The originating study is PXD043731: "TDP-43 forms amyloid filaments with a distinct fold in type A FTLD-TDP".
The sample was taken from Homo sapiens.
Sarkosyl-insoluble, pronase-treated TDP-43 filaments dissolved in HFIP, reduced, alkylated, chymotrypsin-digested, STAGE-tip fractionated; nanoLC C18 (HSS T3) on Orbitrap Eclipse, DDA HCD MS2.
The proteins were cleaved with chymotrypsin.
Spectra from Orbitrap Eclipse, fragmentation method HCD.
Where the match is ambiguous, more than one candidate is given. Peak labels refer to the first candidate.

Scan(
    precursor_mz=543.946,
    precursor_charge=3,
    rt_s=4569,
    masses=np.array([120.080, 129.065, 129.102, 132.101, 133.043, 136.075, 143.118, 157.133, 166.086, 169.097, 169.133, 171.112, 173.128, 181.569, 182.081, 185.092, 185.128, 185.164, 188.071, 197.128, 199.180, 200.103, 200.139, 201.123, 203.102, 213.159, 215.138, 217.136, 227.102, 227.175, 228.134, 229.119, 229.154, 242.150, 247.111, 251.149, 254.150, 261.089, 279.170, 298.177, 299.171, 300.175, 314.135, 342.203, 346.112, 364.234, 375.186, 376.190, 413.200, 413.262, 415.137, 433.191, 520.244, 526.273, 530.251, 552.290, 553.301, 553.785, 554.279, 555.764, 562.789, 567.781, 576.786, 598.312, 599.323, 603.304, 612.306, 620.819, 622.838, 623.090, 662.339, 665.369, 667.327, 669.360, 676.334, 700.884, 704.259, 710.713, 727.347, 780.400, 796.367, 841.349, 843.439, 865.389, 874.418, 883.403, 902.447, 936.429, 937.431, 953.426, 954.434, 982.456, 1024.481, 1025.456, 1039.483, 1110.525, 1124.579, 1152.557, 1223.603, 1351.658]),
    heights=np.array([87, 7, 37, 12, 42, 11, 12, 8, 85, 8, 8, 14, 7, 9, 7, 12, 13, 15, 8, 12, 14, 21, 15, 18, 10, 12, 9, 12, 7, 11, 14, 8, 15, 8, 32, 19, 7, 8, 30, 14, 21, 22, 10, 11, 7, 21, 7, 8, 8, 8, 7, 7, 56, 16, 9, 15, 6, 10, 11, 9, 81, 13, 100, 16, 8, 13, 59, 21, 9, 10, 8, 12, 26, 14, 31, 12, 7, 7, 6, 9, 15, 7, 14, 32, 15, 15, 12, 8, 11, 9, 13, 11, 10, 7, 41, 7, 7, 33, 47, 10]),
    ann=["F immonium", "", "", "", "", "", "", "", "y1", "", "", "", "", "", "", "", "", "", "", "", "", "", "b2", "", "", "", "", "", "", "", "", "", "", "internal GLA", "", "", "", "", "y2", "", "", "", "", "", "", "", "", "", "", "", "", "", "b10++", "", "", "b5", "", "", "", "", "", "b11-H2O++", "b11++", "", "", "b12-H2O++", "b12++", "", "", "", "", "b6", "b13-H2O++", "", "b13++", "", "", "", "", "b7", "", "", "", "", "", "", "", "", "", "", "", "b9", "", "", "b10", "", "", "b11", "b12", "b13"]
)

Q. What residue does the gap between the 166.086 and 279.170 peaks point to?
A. Spacing 113.084 -> leucine or isoleucine (L/I), residue mass 113.084.

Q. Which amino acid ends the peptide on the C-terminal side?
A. It is phenylalanine (F).

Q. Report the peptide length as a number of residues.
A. A total of 15 residues.

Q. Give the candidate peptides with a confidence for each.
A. {"AKSQHLDSDGLAQIF": "99%"}

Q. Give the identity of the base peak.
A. The peak at m/z 576.786 is b11++: the first 11 residues (AKSQHLDSDGL), charge 2+.

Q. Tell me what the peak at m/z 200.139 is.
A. The peak at m/z 200.139 is the ion b2, which here means the first 2 residues (AK), charge 1+.

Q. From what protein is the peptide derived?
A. Vacuolar protein sorting-associated protein 11 homolog (VPS11, Q9H270), residues 377 to 391.